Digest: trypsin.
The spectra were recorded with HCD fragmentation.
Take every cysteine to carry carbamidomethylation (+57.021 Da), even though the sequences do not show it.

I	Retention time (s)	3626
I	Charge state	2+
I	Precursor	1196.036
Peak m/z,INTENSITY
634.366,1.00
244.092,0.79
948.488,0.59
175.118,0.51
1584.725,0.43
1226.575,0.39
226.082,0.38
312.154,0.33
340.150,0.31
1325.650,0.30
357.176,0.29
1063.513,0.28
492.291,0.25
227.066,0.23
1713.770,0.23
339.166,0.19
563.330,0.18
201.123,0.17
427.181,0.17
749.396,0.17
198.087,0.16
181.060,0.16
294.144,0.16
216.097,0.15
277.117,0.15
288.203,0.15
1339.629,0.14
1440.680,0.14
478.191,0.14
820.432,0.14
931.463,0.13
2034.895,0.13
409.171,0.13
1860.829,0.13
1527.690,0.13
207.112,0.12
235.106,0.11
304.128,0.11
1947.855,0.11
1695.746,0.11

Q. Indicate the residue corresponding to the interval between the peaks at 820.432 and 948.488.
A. Delta = 128.056; match: glutamine (Q) (residue mass 128.059).

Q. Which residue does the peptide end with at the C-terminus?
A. It is arginine (R).

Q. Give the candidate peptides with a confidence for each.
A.
- QDISSFEGSDVYDQADAAGFIR - high

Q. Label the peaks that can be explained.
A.
175.118: y1
201.123: int. IS
207.112: int. SF-CO
216.097: a2
226.082: b2-H2O
227.066: b2-NH3
235.106: int. SF
244.092: b2
277.117: int. FE
288.203: y2
339.166: b3-H2O
340.150: b3-NH3
357.176: b3
427.181: b4-NH3
478.191: int. YDQA
492.291: y4
563.330: y5
634.366: y6
749.396: y7
820.432: y8
931.463: y9-NH3
948.488: y9
1063.513: y10
1226.575: y11
1325.650: y12
1440.680: y13
1527.690: y14
1584.725: y15
1695.746: y16-H2O
1713.770: y16
1860.829: y17
1947.855: y18
2034.895: y19

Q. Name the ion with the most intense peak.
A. The m/z 634.366 peak is y6, meaning the last 6 residues (AAGFIR), charge 1+.

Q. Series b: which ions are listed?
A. b2 and b3.